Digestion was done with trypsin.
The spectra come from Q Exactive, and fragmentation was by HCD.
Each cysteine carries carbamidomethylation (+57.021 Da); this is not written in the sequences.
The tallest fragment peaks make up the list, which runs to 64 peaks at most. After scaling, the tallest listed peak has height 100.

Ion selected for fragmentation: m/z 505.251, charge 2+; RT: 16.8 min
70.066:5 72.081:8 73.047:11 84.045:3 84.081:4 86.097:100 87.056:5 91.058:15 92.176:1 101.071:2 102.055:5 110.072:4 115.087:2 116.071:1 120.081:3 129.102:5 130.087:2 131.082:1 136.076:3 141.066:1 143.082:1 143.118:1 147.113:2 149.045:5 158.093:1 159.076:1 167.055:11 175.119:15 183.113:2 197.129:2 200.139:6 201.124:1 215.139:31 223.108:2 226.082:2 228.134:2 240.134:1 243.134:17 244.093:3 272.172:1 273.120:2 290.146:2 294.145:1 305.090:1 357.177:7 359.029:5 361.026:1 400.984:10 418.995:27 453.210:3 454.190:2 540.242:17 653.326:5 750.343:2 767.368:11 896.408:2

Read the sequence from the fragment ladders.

The precursor appears at m/z 505.251 with charge 2+; its neutral mass is 1008.487 Da.

y series from the C-terminal end, starting value H2O + H+ (19.018):
y1 175.119: +156.101 = R
y2 290.146: +115.027 = D
y3 453.210: +163.064 = Y
y4 540.242: +87.032 = S
y5 653.326: +113.084 = L/I
y6 767.368: +114.042 = N
y7 896.408: +129.040 = E
How far from the last y ion to MH+? 113.09 = L/I

b ladder, read from the N-terminal end, beginning with a proton (1.007):
b2 243.134: +242.127 = tentatively E + L/I, or K + N, order unknown
b3 357.177: +114.043 = N

Assigned peptide IENISYDR, theoretical mass 1008.488 Da. Note that the steps do not separate L from I.

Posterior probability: 99%
Peak identities:
| m/z | ion |
|---|---|
| 84.05 | imm(E-18) |
| 86.10 | imm(L/I) |
| 87.06 | imm(N) |
| 102.06 | imm(E) |
| 136.08 | imm(Y) |
| 158.09 | y1-17 |
| 175.12 | y1 |
| 183.11 | internal IS-18 |
| 200.14 | internal NI-28 |
| 201.12 | internal IS |
| 215.14 | a2 |
| 226.08 | internal EN-18 |
| 228.13 | internal NI |
| 243.13 | b2 |
| 244.09 | internal EN |
| 273.12 | y2-17 |
| 290.15 | y2 |
| 357.18 | b3 |
| 453.21 | y3 |
| 540.24 | y4 |
| 653.33 | y5 |
| 750.34 | y6-17 |
| 767.37 | y6 |
| 896.41 | y7 |